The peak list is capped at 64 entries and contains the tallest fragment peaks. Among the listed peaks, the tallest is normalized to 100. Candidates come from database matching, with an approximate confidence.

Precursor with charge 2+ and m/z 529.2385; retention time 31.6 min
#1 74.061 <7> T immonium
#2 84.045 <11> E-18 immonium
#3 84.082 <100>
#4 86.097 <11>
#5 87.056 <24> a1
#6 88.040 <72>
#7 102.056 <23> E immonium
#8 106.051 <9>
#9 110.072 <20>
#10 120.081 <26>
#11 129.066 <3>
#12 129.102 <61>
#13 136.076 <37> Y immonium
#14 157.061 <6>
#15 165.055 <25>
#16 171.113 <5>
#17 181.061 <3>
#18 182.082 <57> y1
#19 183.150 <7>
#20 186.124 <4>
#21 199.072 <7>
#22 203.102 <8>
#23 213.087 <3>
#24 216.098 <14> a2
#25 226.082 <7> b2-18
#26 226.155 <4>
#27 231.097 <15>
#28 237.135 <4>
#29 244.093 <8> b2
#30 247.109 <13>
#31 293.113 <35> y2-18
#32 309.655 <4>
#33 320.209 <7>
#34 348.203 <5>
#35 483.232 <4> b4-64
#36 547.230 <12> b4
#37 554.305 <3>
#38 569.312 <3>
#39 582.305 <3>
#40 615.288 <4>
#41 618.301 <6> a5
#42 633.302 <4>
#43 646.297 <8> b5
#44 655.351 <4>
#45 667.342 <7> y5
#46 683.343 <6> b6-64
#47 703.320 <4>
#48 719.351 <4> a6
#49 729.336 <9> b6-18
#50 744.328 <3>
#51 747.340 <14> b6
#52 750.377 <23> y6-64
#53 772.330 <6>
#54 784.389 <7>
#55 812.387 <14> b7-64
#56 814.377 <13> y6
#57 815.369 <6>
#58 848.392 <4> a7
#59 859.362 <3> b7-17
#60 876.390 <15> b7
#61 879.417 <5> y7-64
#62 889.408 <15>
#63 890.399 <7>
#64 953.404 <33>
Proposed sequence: NEM(+15.99)RVTEY
P(correct): 99%
Mods: oxidation on M3
Theoretical neutral mass: 1056.4546 Da
Precursor error: +7.4 ppm
Share of listed intensity explained: 42%
Protein: Tenascin (TNC, P24821)
Residues: 645-652
Protein's organism: Homo sapiens
Observed mass: 1056.462 Da

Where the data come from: The specimen is from Homo sapiens. Sample details: extract: MHC class I immunoprecipitated peptides. Note that the peptides were measured with no protease digestion. Acquired on orbitrap.